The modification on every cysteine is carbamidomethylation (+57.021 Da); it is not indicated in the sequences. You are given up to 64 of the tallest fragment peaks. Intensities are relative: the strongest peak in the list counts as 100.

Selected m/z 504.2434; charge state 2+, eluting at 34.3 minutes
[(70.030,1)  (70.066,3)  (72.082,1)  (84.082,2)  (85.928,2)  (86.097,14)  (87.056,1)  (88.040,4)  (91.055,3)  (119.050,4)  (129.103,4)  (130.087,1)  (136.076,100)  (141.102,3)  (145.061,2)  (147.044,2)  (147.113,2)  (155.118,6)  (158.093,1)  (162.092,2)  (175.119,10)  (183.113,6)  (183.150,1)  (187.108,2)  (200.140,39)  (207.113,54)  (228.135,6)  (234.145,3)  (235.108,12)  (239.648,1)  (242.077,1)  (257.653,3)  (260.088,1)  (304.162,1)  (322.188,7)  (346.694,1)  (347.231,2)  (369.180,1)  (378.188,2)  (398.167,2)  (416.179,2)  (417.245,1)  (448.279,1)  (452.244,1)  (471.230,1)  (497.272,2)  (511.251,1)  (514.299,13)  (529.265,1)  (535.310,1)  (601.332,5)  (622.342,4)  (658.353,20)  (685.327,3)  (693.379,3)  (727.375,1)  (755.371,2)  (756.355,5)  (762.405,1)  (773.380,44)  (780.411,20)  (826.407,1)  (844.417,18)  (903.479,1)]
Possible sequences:
1. YAN(+0.98)GSPIER - 99%
PTMs: deamidation on N3
Calculated monoisotopic mass: 1006.4720 Da
Error: +0.3 ppm
Share of listed intensity explained: 67%
Cleavages seen: 8 of 8
Observed mass: 1006.472 Da
Ions assigned:
[(70.030,1)(n/a)  (70.066,3)(immonium P)  (72.082,1)(n/a)  (84.082,2)(n/a)  (85.928,2)(n/a)  (86.097,14)(immonium L/I)  (87.056,1)(n/a)  (88.040,4)(n/a)  (91.055,3)(n/a)  (119.050,4)(n/a)  (129.103,4)(n/a)  (130.087,1)(n/a)  (136.076,100)(immonium Y)  (141.102,3)(n/a)  (145.061,2)(int(GS))  (147.044,2)(n/a)  (147.113,2)(n/a)  (155.118,6)(n/a)  (158.093,1)(y(1)-NH3)  (162.092,2)(n/a)  (175.119,10)(y(1))  (183.113,6)(n/a)  (183.150,1)(n/a)  (187.108,2)(n/a)  (200.140,39)(n/a)  (207.113,54)(a(2))  (228.135,6)(n/a)  (234.145,3)(n/a)  (235.108,12)(b(2))  (239.648,1)(n/a)  (242.077,1)(int(N(+0.98)GS-H2O))  (257.653,3)(y(4)^2+)  (260.088,1)(int(N(+0.98)GS))  (304.162,1)(y(2))  (322.188,7)(n/a)  (346.694,1)(n/a)  (347.231,2)(n/a)  (369.180,1)(n/a)  (378.188,2)(y(7)-H2O^2+)  (398.167,2)(n/a)  (416.179,2)(n/a)  (417.245,1)(y(3))  (448.279,1)(n/a)  (452.244,1)(n/a)  (471.230,1)(n/a)  (497.272,2)(y(4)-NH3)  (511.251,1)(n/a)  (514.299,13)(y(4))  (529.265,1)(n/a)  (535.310,1)(n/a)  (601.332,5)(y(5))  (622.342,4)(n/a)  (658.353,20)(y(6))  (685.327,3)(n/a)  (693.379,3)(n/a)  (727.375,1)(n/a)  (755.371,2)(y(7)-H2O)  (756.355,5)(y(7)-NH3)  (762.405,1)(n/a)  (773.380,44)(y(7))  (780.411,20)(n/a)  (826.407,1)(y(8)-H2O)  (844.417,18)(y(8))  (903.479,1)(n/a)]

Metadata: Material from Segatella baroniae B14 was analysed. Recorded for this sample: strain: B14; material: cells; medium: M2-B. The enzyme used for digestion was trypsin. Measured on Q Exactive HF (HCD).